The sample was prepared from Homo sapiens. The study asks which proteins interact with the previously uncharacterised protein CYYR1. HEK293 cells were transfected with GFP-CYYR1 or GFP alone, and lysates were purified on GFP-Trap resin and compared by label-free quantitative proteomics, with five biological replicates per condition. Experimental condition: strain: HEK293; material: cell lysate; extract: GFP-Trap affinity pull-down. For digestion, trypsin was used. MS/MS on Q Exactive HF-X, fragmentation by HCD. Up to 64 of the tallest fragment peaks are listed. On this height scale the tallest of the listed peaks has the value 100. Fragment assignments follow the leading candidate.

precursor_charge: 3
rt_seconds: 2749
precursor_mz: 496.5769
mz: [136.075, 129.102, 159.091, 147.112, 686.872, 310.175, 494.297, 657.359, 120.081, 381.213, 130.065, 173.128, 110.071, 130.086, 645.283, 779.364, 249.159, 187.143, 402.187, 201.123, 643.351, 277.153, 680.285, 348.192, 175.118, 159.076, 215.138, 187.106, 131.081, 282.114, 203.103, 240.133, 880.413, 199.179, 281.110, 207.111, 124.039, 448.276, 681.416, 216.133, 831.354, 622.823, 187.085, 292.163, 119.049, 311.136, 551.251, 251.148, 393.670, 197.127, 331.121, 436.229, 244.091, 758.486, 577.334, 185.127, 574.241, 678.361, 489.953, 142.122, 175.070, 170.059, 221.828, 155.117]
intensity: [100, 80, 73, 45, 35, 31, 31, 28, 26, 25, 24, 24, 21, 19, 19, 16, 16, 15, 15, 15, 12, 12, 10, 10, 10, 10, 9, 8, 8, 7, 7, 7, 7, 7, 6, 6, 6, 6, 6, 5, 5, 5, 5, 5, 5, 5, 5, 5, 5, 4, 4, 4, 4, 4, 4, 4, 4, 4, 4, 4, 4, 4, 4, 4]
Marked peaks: [(129.10, "y1-H2O"), (130.09, "y1-NH3"), (131.08, "a2"), (136.08, "Y immonium"), (147.11, "y1"), (159.08, "b2"), (159.09, "W immonium"), (185.13, "LA internal"), (216.13, "SK internal"), (244.09, "EN internal"), (249.16, "YL-CO internal"), (277.15, "YL internal"), (292.16, "y2-H2O"), (310.18, "y2"), (348.19, "YLA internal"), (381.21, "y3"), (494.30, "y4"), (645.28, "b6"), (657.36, "y5"), (831.35, "b7")]
Likeliest peptide: ASKENDWYLAYK
Match probability: 0.99
Molecular formula: C69H98N16O21
Calculated monoisotopic mass: 1486.7092 Da
Precursor error: -0.3 ppm
Share of listed intensity explained: 57%
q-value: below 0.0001
Stretches of unproven order: A1-S2, K3-D6